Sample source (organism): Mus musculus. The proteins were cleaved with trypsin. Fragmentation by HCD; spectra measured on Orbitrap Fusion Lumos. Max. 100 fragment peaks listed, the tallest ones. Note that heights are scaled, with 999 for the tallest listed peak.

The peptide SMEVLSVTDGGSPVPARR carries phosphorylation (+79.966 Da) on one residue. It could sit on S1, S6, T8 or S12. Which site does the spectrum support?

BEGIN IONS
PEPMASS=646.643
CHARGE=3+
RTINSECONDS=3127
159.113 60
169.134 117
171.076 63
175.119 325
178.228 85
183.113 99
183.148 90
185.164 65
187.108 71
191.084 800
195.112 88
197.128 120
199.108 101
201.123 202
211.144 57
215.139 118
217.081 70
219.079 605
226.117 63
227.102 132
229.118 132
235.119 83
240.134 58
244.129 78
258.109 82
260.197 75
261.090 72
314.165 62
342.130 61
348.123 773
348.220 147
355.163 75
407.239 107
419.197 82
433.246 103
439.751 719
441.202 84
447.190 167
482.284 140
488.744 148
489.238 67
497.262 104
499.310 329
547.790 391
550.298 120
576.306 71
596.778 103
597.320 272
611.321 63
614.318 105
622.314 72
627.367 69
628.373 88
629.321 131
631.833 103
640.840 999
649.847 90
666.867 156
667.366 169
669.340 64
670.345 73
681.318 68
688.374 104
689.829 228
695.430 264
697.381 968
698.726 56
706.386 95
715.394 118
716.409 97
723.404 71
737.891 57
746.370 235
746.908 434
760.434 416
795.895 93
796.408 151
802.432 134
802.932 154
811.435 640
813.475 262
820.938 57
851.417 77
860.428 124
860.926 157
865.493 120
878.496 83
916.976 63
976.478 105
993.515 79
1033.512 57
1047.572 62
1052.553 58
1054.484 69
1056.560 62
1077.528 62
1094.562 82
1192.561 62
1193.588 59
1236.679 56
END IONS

The modified site is S12, giving SMEVLSVTDGGS(ph)PVPARR. Localization to S12 is in line with y9++ at 488.744 and y9 at 976.478; localization to T8 is not. The evidence from y9++ at 488.744, y11++ at 596.778 and y9 at 976.478 fits S12 and not S6. S12, not S1, is consistent with b2 at 219.079, b3 at 348.123 and b7 at 746.370.

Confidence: almost certain
Fragment matches: 175.119 = y1 | 499.310 = y4 | 695.430 = y6 | 348.220 = y6++ | 976.478 = y9 | 488.744 = y9++ | 1192.561 = y11 | 596.778 = y11++ | 689.829 = y13++ | 795.895 = y15++ | 860.428 = y16++ | 219.079 = b2 | 348.123 = b3 | 447.190 = b4 | 746.370 = b7 | 482.284 = y4-NH3 | 878.496 = y9-H3PO4 | 439.751 = y9-H3PO4++ | 993.515 = y10-H3PO4 | 497.262 = y10-H3PO4++ | 1094.562 = y11-H3PO4 | 547.790 = y11-H3PO4++ | 597.320 = y12-H3PO4++ | 640.840 = y13-H3PO4++ | 681.318 = y13-NH3++ | 697.381 = y14-H3PO4++ | 746.908 = y15-H3PO4++ | 811.435 = y16-H3PO4++ | 851.417 = y16-H2O++ | 191.084 = a2 | 419.197 = a4 | 159.113 = internal-SV-CO | 169.134 = internal-PV-CO | 183.113 = internal-LS-H2O | 187.108 = internal-SV | 197.128 = internal-PV | 201.123 = internal-LS | 217.081 = internal-TD | 229.118 = internal-EV | 261.090 = internal-ME | 860.926 = y16++ iso1